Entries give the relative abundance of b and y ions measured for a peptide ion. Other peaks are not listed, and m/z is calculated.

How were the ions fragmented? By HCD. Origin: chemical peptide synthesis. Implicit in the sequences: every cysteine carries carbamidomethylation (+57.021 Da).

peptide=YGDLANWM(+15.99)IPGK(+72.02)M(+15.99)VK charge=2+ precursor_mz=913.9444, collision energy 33
147.113 8 y1
221.092 6 b2
246.181 3 y2
336.119 52 b3
393.217 12 y3
449.203 3 b4
520.240 8 b5
593.333 3 y4
634.283 3 b6
650.354 6 y5
747.407 100 y6
820.362 3 b7
860.491 17 y7
967.398 2 b8
1007.526 13 y8
1193.606 9 y9
1307.649 6 y10
1378.686 3 y11

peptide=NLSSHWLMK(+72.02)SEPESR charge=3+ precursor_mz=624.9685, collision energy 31
175.119 13 y1
228.134 18 b2
244.627 16 y4^2+
262.151 34 y2
315.166 2 b3
363.172 4 b6^2+
391.194 5 y3
452.722 5 y7^2+
485.234 7 b8^2+
488.246 100 y4
539.257 2 b5
585.292 1 b9^2+
617.289 30 y5
704.321 44 y6
725.337 12 b6
736.354 17 y11^2+
779.870 1 y12^2+
806.377 1 b13^2+
823.386 20 y13^2+
838.421 12 b7
904.437 17 y7
969.461 13 b8
1035.478 8 y8
1148.562 10 y9
1334.641 3 y10

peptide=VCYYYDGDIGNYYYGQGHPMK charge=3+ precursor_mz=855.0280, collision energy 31
147.113 15 y1
260.106 100 b2
375.206 49 y3
423.170 23 b3
459.219 1 y8^2+
512.265 6 y4
540.750 3 y9^2+
569.286 25 y5
586.233 11 b4
622.282 5 y10^2+
679.303 1 y11^2+
697.345 1 y6
707.814 3 y12^2+
749.296 9 b5
754.366 46 y7
764.356 15 y13^2+
821.870 2 y14^2+
850.380 4 y15^2+
864.323 1 b6
907.894 2 y16^2+
917.430 31 y8
921.345 1 b7
989.425 8 y17^2+
1036.372 2 b8
1070.957 4 y18^2+
1080.493 34 y9
1149.456 2 b9
1152.489 4 y19^2+
1206.477 1 b10
1232.504 2 y20^2+
1243.556 4 y10
1320.520 5 b11
1357.599 10 y11
1414.621 17 y12
1527.705 4 y13

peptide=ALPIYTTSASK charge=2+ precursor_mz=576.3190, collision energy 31
147.113 18 y1
185.128 14 b2
234.145 7 y2
282.181 4 b3
305.182 5 y3
392.214 6 y4
395.265 1 b4
484.258 80 y9^2+
493.262 9 y5
540.800 1 y10^2+
594.309 16 y6
757.373 100 y7
870.457 21 y8
967.509 32 y9
1005.525 1 b10

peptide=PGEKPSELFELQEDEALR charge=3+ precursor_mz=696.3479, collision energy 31
175.119 100 y1
284.124 1 b3
288.203 6 y2
359.240 1 y3
412.219 1 b4
419.719 1 b8^2+
487.251 2 y8^2+
488.283 4 y4
596.304 3 b6
603.310 3 y5
625.307 3 y10^2+
678.346 7 b12^2+
725.346 3 b7
732.352 6 y6
838.412 2 y14^2+
838.430 2 b8
860.411 4 y7
900.420 1 b16^2+
973.495 3 y8
985.499 2 b9
1102.537 2 y9
1114.542 3 b10
1227.626 2 b11

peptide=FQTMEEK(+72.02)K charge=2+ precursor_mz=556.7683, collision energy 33
147.113 13 y1
276.134 36 b2
347.229 40 y2
368.681 1 y5^2+
377.182 6 b3
476.271 16 y3
605.314 25 y4
736.355 25 y5
837.402 100 y6
965.461 5 y7

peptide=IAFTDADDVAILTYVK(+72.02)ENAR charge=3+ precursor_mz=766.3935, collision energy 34
175.119 23 y1
185.128 25 b2
246.156 6 y2
332.197 6 b3
345.182 6 y5^2+
360.199 20 y3
394.717 9 y6^2+
433.245 3 b4
476.248 4 y7^2+
489.242 35 y4
548.271 3 b5
619.309 2 b6
689.358 78 y5
734.336 5 b7
788.426 80 y6
849.362 25 b8
948.431 20 b9
951.489 79 y7
1019.468 31 b10
1052.537 100 y8
1132.552 8 b11
1165.621 45 y9
1278.705 10 y10
1349.742 11 y11